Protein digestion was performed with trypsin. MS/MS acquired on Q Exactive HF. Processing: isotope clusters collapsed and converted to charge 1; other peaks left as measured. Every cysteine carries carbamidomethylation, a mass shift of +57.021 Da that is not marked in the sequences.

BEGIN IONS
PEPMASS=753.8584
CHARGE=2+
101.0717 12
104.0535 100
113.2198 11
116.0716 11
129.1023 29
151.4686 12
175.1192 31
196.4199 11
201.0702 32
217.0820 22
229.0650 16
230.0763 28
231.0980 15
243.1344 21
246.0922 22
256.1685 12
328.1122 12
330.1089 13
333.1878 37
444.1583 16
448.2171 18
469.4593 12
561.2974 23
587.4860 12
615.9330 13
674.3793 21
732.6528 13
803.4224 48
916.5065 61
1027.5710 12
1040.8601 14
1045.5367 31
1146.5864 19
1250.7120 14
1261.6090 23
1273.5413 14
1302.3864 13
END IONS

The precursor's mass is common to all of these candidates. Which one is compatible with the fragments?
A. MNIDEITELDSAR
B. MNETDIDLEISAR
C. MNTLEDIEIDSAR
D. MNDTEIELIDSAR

Choice D, MNDTEIELIDSAR.

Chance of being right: 99%
Marked peaks: {"104.05": "imm. M", "175.12": "y1", "217.08": "int. DT", "229.07": "b2-NH3", "230.08": "int. ND", "231.10": "int. TE", "243.13": "int. EI", "246.09": "b2", "333.19": "y3", "444.16": "b4-H2O", "448.22": "y4", "561.30": "y5", "674.38": "y6", "803.42": "y7", "916.51": "y8", "1045.54": "y9", "1146.59": "y10", "1261.61": "y11"}